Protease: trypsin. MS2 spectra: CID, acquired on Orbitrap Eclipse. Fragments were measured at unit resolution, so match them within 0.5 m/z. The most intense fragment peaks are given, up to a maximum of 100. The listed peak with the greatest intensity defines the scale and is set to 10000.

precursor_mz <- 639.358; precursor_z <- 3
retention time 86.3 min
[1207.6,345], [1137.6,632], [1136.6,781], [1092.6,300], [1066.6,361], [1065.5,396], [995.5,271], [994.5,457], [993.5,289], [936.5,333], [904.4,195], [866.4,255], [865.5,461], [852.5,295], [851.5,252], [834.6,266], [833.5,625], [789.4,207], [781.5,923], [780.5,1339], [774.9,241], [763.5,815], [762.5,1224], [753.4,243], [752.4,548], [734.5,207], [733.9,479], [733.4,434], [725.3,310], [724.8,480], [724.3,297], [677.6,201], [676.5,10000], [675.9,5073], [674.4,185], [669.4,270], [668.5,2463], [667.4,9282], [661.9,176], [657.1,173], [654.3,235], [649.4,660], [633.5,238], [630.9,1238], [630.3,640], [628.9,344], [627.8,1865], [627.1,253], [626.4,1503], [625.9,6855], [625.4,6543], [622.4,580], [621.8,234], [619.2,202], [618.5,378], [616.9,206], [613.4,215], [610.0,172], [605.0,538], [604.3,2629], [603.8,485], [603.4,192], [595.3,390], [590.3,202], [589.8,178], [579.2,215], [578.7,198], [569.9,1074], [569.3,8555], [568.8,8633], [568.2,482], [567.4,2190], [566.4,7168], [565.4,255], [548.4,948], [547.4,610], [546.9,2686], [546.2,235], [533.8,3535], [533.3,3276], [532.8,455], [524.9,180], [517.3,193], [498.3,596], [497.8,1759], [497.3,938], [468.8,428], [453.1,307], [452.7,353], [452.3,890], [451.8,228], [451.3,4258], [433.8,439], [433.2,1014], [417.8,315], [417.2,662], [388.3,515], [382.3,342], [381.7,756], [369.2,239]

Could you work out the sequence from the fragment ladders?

The precursor appears at m/z 639.358 with charge 3+; its neutral mass is 1915.052 Da.

y series, read from the C-terminus, beginning at water plus a proton (19.018):
y1 451.3: +432.3 = K(+304.21)
y2 566.4: +115.1 = D
y3 667.4: +101.0 = T
y4 780.5: +113.1 = L/I
y5 851.5: +71.0 = A
From the last y ion to the whole peptide (MH+): 1064.6 = an open gap

The b series goes from the N-terminus, and its starting value is a proton (1.007):
b 752.4: +751.4 = an open gap
b 865.5: +113.1 = L/I
b 994.5: +129.0 = E
b 1065.5: +71.0 = A
b 1136.6: +71.1 = A

From these steps alone: [751.4]LEAALTDK(+304.21). Each L may be isoleucine.

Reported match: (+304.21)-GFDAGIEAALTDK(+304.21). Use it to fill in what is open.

Gap 751.4 -> (+304.21)-GFDAG (751.383)
Calculated mass 1915.055 Da; observed 1915.052 Da.

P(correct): 99%
Annotation: 451.3 y1 | 566.4 y2 | 667.4 y3 | 780.5 y4 | 851.5 y5 | 752.4 b5 | 865.5 b6 | 994.5 b7 | 497.8 b7^2+ | 1065.5 b8 | 533.3 b8^2+ | 1136.6 b9 | 568.8 b9^2+ | 625.4 b10^2+ | 675.9 b11^2+ | 548.4 y2-H2O | 762.5 y4-H2O | 833.5 y5-H2O | 433.2 b6^2+ or y1-H2O | 567.4 y2 isotope | 668.5 y3 isotope | 753.4 b5 isotope | 866.4 b6 isotope | 995.5 b7 isotope | 1137.6 b9 isotope